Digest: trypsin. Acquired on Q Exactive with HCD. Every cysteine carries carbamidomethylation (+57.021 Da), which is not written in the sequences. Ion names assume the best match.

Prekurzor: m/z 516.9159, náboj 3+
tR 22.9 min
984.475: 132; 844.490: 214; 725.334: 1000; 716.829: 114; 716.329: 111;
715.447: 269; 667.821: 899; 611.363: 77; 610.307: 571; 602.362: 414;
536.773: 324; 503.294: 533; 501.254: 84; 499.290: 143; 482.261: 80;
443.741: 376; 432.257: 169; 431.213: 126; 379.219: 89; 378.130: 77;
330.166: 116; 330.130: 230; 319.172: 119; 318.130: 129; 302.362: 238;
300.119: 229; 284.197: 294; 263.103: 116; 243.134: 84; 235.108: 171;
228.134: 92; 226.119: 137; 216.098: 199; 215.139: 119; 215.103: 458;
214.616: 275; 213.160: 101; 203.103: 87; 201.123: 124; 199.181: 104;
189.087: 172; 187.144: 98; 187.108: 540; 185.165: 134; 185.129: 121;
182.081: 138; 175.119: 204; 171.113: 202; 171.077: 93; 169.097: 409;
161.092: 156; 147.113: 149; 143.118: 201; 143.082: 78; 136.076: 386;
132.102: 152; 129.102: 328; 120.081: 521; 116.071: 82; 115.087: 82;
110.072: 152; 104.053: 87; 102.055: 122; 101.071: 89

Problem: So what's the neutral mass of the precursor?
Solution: Neutral mass = 3 × (m/z − 1.00728) = 1547.726 Da.

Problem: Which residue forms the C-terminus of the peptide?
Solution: Residue: serine (S).

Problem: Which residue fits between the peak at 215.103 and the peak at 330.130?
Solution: Gap: 115.027 | Match: aspartate (D) | Residue mass: 115.027

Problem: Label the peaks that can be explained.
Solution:
203.103  y2 +PS
379.219  y6++
443.741  y7++ +E
501.254  y8++ +D
536.773  y9++ +A
610.307  y10++ +F
667.821  y11++ +D
725.334  y12++ +D
215.103  b2 +VD
330.130  b3 +D
611.363  y5-NH3
984.475  y8-NH3
716.329  y12-H2O++
187.108  a2
215.139  internal-EL-CO
235.108  internal-DF-CO
243.134  internal-EL
263.103  internal-DF
378.130  internal-DDF
102.055  immonium E
120.081  immonium F
716.829  y12-H2O++ iso1

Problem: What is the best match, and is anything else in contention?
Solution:
1. VDDFADEELRRPS: 0.99

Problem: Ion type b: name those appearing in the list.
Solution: b2 and b3.